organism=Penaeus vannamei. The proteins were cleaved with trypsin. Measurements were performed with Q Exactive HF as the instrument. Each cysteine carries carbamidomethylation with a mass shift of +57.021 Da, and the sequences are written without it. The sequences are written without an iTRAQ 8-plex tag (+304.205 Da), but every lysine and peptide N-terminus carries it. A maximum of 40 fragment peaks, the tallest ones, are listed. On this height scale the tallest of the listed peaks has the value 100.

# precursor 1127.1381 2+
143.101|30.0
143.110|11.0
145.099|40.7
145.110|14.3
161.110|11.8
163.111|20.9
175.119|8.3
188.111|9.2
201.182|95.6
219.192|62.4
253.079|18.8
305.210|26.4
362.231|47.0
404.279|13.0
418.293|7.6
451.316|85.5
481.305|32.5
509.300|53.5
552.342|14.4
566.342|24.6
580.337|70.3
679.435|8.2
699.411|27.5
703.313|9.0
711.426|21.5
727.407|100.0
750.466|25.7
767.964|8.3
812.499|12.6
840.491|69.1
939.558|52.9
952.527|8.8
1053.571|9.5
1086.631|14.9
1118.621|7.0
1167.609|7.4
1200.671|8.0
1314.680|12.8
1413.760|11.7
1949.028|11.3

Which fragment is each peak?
{"451.316": "y1", "566.342": "y2", "679.435": "y3", "750.466": "y4", "952.527": "y6", "1053.571": "y7", "1167.609": "y8", "1314.680": "y9", "1413.760": "y10", "362.231": "b1", "509.300": "b2", "580.337": "b3", "727.407": "b4", "840.491": "b5", "939.558": "b6", "1086.631": "b7", "1200.671": "b8", "481.305": "a2", "552.342": "a3", "699.411": "a4", "812.499": "a5", "1118.621": "prec-NH3++", "305.210": "whole tag"}

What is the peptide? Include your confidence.
GFAFIVFNTSDAIDK (probable)

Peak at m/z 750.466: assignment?
Peak at m/z 750.466, assigned y4: the last 4 residues (AIDK), charge 1+.

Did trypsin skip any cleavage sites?
Zero.

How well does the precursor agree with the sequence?
Error +13.9 ppm vs. calculated m/z 1127.1224.